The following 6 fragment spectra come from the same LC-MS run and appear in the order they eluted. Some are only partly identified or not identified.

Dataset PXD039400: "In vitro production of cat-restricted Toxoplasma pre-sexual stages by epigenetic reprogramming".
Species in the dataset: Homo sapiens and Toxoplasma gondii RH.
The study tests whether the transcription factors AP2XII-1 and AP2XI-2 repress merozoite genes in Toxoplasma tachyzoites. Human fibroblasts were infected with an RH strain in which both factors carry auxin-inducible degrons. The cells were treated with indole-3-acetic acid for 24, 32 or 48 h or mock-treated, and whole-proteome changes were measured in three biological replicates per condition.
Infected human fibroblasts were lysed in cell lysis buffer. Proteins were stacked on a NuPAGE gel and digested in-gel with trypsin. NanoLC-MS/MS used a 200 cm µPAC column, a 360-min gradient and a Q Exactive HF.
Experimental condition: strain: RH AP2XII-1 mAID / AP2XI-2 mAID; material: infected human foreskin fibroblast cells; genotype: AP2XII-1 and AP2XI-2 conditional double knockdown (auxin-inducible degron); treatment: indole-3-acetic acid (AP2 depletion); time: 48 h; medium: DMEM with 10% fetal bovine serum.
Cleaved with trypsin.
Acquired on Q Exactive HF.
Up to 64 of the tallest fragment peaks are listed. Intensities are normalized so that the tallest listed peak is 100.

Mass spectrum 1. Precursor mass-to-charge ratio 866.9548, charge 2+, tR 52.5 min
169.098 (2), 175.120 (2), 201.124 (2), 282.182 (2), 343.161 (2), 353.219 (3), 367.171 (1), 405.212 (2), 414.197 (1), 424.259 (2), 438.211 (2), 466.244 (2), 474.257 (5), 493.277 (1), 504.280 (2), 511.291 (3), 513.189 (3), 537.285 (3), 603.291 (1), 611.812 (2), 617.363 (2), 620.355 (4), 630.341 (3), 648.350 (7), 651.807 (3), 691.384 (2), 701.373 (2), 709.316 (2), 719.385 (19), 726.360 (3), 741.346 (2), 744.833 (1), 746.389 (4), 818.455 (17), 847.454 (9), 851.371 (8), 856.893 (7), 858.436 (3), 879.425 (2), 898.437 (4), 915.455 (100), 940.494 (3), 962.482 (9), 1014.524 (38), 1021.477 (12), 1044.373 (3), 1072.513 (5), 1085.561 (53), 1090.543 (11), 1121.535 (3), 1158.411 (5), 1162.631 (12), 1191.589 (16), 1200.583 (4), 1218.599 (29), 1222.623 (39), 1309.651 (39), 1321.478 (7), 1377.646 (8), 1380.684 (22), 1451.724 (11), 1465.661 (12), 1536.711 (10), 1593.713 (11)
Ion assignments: b2 (169.098); y1 (175.120); b3 (282.182); b4 (353.219); internal-AASH (367.171); b5 (424.259); b6-H2O (493.277); b6 (511.291); b12++ (537.285); y12++ (611.812); a7 (620.355); b7-H2O (630.341); b7 (648.350); b8-H2O (701.373); b8 (719.385); y15++ (726.360); b9 (818.455); precursor-NH3++ (858.436); y9-NH3 (898.437); y9 (915.455); y10 (1014.524); y11 (1085.561); y12 (1222.623); y13 (1309.651); y14 (1380.684); y15 (1451.724)
First choice: PAIAASHAVPASGVEEAR [99%]
Mods: none
Chemical formula: C74H121N23O25
Calculated mass: 1731.8904 Da
Mass error: +2.7 ppm
Bond coverage: 10 of 17
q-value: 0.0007
From protein: Casein kinase II subunit beta (BN1205_019920, B9PID4)

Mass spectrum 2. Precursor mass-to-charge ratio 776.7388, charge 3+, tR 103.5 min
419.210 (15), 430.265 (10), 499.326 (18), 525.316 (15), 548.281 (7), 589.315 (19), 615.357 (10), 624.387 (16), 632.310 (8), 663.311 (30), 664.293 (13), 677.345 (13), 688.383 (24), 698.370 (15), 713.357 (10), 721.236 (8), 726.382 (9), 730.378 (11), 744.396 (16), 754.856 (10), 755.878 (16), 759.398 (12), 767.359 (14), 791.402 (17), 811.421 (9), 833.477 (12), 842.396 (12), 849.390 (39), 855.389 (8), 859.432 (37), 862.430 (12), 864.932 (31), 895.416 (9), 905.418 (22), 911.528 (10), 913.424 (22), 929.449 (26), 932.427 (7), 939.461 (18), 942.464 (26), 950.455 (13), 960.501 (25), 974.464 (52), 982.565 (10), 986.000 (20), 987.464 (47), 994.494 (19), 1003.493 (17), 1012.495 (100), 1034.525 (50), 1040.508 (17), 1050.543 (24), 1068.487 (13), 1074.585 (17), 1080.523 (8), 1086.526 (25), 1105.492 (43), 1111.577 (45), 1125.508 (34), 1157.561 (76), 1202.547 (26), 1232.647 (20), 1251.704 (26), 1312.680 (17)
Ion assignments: y3 (419.210); y5-CH4SO (525.316); y5 (589.315); y6-CH4SO (624.387); b13-H2O++ (632.310); y6 (688.383); b7 (713.357); b16-H2O++ (754.856); b17-H2O++ (811.421); b8 (842.396); b9-H2O (895.416); y9-CH4SO (911.528); b9 (913.424); y10-CH4SO (982.565); b10-H2O (994.494); b10 (1012.495); y13-CH4SO (1251.704)
First choice: EASKPEAEAVPTAASSLVAVPM[Oxidation]R as its M+1 isotope [85%]
Mods: oxidation on M22
Chemical formula: C99H167N27O35S
Calculated mass: 2326.1839 Da
Bond coverage: 7 of 22
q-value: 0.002
From protein: Uncharacterized protein (BN1205_083300, B9PTP9)

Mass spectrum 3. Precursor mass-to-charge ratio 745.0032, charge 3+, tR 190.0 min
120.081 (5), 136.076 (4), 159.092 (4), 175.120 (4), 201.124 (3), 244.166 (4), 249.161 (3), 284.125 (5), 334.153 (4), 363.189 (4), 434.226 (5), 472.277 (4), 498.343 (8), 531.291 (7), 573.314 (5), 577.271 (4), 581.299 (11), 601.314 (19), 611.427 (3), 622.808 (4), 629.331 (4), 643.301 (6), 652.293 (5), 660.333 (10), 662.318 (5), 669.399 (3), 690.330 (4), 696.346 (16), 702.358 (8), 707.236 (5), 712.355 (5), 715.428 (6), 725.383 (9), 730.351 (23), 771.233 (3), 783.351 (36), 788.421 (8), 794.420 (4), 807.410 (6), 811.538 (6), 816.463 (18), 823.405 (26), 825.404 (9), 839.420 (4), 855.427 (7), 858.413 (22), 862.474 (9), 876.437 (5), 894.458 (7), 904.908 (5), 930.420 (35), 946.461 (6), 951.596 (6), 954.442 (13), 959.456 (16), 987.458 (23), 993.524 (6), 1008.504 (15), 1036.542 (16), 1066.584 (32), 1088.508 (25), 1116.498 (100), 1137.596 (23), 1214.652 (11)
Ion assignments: imm F (120.081); imm W (159.092); y3 (363.189); y4 (434.226); a5 (573.314); y5 (581.299); b5 (601.314); a6 (702.358); b6-H2O (712.355); b6 (730.351); y7 (783.351); b7 (858.413); y8 (930.420); a8 (959.456); b8 (987.458); a9 (1088.508); b9 (1116.498)
First choice: RFPAEEQEEWFSDFASEK as its M+1 isotope [99%]
Mods: none
Chemical formula: C101H138N24O34
Calculated mass: 2230.9807 Da
Bond coverage: 10 of 17
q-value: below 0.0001
From protein: Putative GCN1 (BN1205_024090, A0A0F7UX84)

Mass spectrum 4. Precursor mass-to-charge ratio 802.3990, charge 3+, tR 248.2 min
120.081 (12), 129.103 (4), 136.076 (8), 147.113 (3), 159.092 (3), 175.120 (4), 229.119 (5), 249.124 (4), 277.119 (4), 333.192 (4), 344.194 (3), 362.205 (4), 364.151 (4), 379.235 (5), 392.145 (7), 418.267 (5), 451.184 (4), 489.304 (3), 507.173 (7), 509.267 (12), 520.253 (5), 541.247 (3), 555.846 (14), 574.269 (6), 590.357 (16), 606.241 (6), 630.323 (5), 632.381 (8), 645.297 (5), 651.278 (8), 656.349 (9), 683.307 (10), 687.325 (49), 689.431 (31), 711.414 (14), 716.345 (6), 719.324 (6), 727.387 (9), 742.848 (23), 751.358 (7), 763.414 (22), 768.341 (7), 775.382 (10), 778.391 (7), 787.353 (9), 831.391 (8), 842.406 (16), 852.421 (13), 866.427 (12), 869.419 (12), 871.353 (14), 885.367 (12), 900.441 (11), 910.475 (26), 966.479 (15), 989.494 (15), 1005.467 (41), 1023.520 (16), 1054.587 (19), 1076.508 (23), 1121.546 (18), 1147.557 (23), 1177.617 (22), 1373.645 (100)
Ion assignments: nothing assigned
First choice: no confident match

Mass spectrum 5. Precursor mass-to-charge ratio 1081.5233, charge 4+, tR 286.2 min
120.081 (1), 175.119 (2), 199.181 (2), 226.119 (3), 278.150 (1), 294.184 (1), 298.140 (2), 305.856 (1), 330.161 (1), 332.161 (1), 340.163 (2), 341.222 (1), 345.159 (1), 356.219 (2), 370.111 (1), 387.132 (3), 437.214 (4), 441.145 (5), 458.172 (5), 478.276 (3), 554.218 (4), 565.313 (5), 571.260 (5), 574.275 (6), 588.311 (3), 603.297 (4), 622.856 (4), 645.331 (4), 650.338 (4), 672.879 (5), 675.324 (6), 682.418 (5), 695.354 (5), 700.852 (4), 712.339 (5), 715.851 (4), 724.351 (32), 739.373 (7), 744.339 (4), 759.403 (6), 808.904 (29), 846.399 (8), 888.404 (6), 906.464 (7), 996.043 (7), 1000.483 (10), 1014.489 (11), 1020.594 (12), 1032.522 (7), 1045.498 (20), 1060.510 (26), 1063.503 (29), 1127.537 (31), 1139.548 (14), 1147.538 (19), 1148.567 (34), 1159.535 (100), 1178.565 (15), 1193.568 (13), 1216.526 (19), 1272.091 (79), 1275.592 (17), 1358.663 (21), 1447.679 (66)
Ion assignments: imm F (120.081); y2 (294.184); internal-C[Carbamidomethyl]IA (345.159); y11++ (715.851); b7 (759.403); b15++ (808.904); y18-CH4SO++ (1127.537); y9 (1139.548); y18++ (1159.535); y20++ (1272.091)
First choice: LPGYEAKPTSIC[Carbamidomethyl]IADYPQPIM[Oxidation]QWTDYKLDDEMELFK as its M+1 isotope [50%]

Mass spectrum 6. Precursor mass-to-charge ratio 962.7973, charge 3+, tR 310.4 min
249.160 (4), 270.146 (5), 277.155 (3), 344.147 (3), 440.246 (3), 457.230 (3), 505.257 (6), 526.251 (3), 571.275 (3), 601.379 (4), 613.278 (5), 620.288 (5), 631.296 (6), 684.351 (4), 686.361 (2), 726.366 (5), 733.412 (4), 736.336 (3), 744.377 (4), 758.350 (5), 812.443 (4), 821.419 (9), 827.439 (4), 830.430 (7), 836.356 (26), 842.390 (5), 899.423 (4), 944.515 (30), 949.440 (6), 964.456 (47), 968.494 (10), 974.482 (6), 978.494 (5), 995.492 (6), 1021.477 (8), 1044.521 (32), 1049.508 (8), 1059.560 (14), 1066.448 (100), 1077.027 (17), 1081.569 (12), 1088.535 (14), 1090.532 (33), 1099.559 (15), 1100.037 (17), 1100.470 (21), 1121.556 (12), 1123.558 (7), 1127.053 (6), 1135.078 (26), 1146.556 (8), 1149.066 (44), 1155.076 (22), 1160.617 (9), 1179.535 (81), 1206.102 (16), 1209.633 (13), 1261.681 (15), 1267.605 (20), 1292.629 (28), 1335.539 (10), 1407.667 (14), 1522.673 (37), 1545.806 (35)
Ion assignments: y4 (571.275); y5 (684.351); y6 (821.419); b17-H2O++ (949.440); y7 (968.494); y8 (1081.569); y19++ (1146.556); y9 (1209.633)
First choice: DM[Oxidation]TDLGVVSLEMETHQIFHLMHQR as its M+3 isotope [65%] or DMTDLGVVSLEM[Oxidation]ETHQIFHLMHQR as its M+3 isotope [20%]
Too few site-determining ions to place the modification firmly.
From protein: Phosphorylase family protein (BN1205_094720, A0A0F7V4E5)